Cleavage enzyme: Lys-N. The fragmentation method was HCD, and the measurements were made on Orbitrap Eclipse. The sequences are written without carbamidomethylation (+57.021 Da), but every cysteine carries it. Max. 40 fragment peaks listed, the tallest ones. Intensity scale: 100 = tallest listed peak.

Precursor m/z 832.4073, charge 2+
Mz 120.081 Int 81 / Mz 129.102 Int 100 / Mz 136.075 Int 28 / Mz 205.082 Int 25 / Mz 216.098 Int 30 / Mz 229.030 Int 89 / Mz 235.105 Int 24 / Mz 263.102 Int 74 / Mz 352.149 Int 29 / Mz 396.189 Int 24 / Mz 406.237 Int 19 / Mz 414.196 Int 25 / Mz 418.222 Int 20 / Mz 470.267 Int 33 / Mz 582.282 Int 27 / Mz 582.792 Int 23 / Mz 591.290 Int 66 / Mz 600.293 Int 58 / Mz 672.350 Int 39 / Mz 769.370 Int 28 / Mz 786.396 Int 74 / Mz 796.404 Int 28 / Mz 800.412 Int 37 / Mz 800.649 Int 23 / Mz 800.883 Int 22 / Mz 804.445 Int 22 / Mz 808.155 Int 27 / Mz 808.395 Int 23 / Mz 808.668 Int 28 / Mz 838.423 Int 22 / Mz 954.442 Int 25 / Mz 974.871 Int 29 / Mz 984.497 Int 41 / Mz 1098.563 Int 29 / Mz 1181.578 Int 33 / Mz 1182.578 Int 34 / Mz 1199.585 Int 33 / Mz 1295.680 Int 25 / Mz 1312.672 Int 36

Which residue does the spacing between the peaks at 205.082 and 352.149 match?
Between the peaks lies a gap of 147.067, matching phenylalanine (F), for which the residue mass is 147.068.

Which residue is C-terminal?
A, that is, alanine.

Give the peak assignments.
imm(F) 120.081
y2 205.082
internal-TN 216.098
internal-FD 263.102
y3 352.149
internal-PTNT 414.196
b4 470.267
b11-18(2+) 591.290
b11(2+) 600.293
b6 672.350
b7-17 769.370
b7 786.396
b9 984.497
b11-18 1181.578
b11-17 1182.578
b11 1199.585
b12 1312.672

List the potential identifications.
KNQVAMNPTNTIFDA (0.99)

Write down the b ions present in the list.
b4, b6, b7, b9, b11 and b12.

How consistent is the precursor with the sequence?
theoretical_mz=832.4091; error=-2.1 ppm.

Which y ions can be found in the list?
y2 and y3.

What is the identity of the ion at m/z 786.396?
The ion b7 gives the peak at m/z 786.396; it corresponds to the first 7 residues (KNQVAMN), charge 1+.